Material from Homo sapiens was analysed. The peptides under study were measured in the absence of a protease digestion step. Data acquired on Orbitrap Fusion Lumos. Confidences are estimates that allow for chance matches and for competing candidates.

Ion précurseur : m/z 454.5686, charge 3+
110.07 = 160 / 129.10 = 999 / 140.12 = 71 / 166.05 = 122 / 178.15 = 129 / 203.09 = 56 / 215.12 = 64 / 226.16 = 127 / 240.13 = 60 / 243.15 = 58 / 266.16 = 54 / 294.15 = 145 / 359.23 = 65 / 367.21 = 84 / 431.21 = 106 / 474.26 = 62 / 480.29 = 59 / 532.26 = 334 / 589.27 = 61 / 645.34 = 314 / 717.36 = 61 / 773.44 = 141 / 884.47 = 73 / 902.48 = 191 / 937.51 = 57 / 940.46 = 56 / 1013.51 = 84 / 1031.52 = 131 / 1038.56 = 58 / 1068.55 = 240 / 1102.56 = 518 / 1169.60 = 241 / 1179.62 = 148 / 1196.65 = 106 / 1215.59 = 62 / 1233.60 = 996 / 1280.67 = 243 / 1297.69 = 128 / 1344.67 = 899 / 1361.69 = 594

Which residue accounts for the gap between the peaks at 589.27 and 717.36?
The step is 128.09; lysine (K) has residue mass 128.09 and matches it.

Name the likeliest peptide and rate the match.
#1 KMAEEKLTHKM[+15.9949] | high

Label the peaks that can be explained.
166.05	y1
294.15	y2
431.21	y3
532.26	y4
645.34	y5
773.44	y6
902.48	y7
1031.52	y8
1102.56	y9
1233.60	y10
589.27	b5
717.36	b6
1068.55	b9
1196.65	b10
367.21	y3-CH4SO
884.47	y7-H2O
1013.51	y8-H2O
1038.56	y9-CH4SO
1169.60	y10-CH4SO
1215.59	y10-H2O
1179.62	b10-NH3
1361.69	parent
203.09	internal MA
266.16	internal HK
480.29	internal KLTH
110.07	immonium H

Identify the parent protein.
Stathmin (STMN1, P16949), residues 95 to 105.

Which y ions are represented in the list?
y1, y2, y3, y4, y5, y6, y7, y8, y9 and y10.

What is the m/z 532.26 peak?
For m/z 532.26, the assignment is y4: the last 4 residues (THKM), charge 1+.

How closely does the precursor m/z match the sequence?
A theoretical m/z of 454.5687 puts the error at -0.2 ppm.